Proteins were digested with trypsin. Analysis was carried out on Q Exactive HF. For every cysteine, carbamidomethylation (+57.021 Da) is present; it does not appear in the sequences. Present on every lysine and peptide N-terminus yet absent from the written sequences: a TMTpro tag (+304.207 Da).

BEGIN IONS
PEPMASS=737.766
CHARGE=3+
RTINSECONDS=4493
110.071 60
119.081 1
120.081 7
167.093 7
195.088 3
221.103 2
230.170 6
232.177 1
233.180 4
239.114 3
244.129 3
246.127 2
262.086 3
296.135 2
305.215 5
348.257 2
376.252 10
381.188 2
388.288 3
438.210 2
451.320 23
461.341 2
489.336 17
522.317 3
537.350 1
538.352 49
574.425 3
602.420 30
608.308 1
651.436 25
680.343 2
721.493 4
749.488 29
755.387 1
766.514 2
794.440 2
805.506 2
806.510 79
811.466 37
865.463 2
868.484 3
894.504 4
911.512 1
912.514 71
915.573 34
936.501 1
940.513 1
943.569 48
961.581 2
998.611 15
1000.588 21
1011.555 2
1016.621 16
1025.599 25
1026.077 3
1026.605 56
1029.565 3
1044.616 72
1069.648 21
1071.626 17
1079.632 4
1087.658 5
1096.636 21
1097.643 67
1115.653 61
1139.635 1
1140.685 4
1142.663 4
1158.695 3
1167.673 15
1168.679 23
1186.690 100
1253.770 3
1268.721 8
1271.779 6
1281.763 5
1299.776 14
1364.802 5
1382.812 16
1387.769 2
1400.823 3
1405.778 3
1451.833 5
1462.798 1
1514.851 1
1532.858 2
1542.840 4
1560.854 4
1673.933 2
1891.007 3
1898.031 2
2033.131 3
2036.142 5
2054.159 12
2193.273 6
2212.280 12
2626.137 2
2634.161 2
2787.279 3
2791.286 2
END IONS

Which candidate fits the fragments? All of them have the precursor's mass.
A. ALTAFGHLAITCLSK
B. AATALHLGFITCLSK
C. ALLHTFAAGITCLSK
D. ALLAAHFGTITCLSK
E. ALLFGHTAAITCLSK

E, sequence ALLFGHTAAITCLSK.

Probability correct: 99%
Peak annotations: y1 = 451.32; y2 = 538.35; y3 = 651.44; y4 = 811.47; y5 = 912.51; y6 = 1025.60; y7 = 1096.64; y8 = 1167.67; y9 = 1268.72; y10 = 1405.78; y11 = 1462.80; b1 = 376.25; b2 = 489.34; b3 = 602.42; b4 = 749.49; b5 = 806.51; b6 = 943.57; b7 = 1044.62; b8 = 1115.65; b9 = 1186.69; b10 = 1299.78; b11 = 1400.82; b12 = 1560.85; b13 = 1673.93; y4-NH3 = 794.44; y5-H2O = 894.50; y10-H2O = 1387.77; b7-H2O = 1026.61; b8-H2O = 1097.64; b9-H2O = 1168.68; b10-H2O = 1281.76; b11-H2O = 1382.81; b12-H2O = 1542.84; a1 = 348.26; a2 = 461.34; a3 = 574.43; a4 = 721.49; a6 = 915.57; a7 = 1016.62; a8 = 1087.66; a9 = 1158.70; a10 = 1271.78; a12 = 1532.86; GH-CO internal = 167.09; GH internal = 195.09; HT-H2O internal = 221.10; HT internal = 239.11; TAA internal = 244.13; TC internal = 262.09; GHT internal = 296.14; HTAA internal = 381.19; immonium H = 110.07; immonium F = 120.08; cleaved tag = 305.22